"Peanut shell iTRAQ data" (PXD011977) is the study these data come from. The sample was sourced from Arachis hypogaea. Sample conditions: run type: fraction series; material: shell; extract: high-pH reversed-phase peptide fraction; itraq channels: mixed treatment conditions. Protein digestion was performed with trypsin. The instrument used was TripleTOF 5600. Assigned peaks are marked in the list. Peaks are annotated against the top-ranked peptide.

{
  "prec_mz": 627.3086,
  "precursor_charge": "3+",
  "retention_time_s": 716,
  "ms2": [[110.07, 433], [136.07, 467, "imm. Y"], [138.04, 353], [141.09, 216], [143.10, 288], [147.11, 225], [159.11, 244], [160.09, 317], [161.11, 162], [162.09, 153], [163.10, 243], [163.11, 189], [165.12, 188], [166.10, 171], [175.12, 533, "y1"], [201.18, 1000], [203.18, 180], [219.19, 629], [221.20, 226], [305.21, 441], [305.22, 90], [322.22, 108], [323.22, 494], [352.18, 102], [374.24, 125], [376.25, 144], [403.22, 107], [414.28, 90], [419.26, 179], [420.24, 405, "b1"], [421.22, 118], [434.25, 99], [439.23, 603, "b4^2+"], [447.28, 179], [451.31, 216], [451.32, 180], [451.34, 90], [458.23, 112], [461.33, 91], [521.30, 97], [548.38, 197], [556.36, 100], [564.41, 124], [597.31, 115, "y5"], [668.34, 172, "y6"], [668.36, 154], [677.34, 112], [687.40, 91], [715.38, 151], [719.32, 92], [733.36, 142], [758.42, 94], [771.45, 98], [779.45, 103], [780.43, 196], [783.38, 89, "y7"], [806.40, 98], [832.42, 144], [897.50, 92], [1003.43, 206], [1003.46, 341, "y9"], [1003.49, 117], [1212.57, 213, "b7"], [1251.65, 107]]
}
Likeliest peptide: [iTRAQ8plex]-DRWN[Deamidated]GYDASTYAR - 30%
Measured neutral mass: 1878.904 Da